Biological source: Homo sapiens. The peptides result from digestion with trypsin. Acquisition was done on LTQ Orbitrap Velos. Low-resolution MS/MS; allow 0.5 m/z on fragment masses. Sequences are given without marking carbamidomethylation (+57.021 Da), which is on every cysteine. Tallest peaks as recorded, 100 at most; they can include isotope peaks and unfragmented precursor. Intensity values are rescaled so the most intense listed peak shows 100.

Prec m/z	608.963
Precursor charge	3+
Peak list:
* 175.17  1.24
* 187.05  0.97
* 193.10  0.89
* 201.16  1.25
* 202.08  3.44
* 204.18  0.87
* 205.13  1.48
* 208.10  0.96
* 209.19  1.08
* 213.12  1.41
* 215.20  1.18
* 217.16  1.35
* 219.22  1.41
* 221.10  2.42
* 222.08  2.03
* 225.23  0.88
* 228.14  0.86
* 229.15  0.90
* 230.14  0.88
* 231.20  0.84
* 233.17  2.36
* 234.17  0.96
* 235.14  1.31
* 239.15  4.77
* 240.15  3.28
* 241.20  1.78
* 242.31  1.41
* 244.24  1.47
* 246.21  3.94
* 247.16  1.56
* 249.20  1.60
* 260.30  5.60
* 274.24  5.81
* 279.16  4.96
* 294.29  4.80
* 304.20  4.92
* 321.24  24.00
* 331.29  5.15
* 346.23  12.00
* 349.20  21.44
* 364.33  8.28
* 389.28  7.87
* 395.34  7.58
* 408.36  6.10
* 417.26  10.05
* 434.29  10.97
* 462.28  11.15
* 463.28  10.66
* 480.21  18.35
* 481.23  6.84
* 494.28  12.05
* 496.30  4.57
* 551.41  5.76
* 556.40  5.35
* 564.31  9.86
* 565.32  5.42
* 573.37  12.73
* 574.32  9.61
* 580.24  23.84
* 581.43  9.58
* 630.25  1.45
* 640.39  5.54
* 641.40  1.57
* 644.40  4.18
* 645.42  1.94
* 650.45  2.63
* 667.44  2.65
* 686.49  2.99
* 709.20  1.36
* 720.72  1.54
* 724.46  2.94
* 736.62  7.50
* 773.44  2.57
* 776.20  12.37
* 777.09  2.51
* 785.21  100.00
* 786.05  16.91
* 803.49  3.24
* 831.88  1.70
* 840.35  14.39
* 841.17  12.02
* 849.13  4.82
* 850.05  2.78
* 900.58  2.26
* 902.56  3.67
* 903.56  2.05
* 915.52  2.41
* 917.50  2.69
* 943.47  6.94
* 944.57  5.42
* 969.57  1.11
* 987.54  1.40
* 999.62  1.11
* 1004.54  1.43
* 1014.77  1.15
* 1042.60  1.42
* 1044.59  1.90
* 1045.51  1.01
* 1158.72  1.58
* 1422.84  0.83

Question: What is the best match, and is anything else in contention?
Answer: {"KQPPSEGPSNYDSYKK": "99%"}

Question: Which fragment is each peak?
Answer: y5+ = 640.39 | y7+ = 917.50 | y9++ = 551.41 | y10++ = 580.24 | y11++ = 644.40 | y13++ = 736.62 | y14++ = 785.21 | y15++ = 849.13 | b6+ = 667.44 | b7+ = 724.46 | b2-H2O+ = 239.15 | b4-NH3+ = 434.29 | b14++ or y14-H2O++ = 776.20 | y5+ isotope = 641.40

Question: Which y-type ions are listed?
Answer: y5, y7, y9, y10, y11, y13, y14 and y15.

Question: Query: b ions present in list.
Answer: b6 and b7.

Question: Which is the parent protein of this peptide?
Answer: Partitioning defective 3 homolog (PARD3, Q8TEW0), residues 1300 to 1315.

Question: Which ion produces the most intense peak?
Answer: m/z 785.21 is due to y14++, that is, the last 14 residues (PPSEGPSNYDSYKK), charge 2+.